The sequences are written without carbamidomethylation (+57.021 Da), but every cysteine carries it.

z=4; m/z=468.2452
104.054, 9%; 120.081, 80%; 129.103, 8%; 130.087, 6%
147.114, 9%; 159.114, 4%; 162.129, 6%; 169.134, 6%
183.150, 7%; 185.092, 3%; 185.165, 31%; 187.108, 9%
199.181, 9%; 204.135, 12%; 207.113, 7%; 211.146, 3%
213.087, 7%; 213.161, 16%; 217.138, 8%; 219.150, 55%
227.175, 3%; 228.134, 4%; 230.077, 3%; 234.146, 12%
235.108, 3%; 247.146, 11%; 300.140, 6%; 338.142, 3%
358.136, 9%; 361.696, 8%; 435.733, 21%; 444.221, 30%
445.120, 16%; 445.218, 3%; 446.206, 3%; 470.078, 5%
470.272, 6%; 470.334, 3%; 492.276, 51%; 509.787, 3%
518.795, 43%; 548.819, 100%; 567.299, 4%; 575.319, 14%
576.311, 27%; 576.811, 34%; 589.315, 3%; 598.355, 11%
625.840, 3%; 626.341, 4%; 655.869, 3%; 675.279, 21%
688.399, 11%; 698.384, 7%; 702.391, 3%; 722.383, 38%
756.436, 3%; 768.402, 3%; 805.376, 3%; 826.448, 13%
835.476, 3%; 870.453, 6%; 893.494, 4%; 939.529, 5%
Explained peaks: 147.114: y1 +K, 204.135: y2 +G, 567.299: y5 +PEH, 870.453: y7 +FR, 435.733: y7^2, 492.276: y8^2 +I, 548.819: y9^2 +L, 598.355: y10^2 +V, 655.869: y11^2 +D, 826.448: y14^2 +VQN, 446.206: b4, 675.279: b6 +ND, 129.103: y1-H2O, 130.087: y1-NH3, 187.108: y2-NH3, 768.402: y13-NH3^2, 300.140: b3-H2O, 185.165: int(VL-CO), 199.181: int(LI-CO), 213.161: int(VL), 227.175: int(LI), 228.134: int(VQ), 230.077: int(ND), 358.136: int(QND), 104.054: M immonium, 120.081: F immonium
Call: MSVQNDVLIFRPEHGK
Probability: 0.99
Close rivals: -
PTMs: none
Chemical formula: C82H132N24O24S
Calculated monoisotopic mass: 1868.9567 Da
Mass error: -2.7 ppm
Cleavages seen: 10 of 15
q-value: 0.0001
Source protein: Ankyrin 3 (Ank3, A0ABK0M8U1)
Protein positions: 2731-2746
Measured neutral mass: 1868.952 Da
Order not fixed by the main ion series: M1-S2, V3-Q4, F10-R11, P12-H14

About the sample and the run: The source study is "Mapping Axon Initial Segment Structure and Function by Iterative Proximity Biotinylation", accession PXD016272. The material is from Rattus norvegicus. Digested with trypsin. The technique used to fragment the peptides was HCD.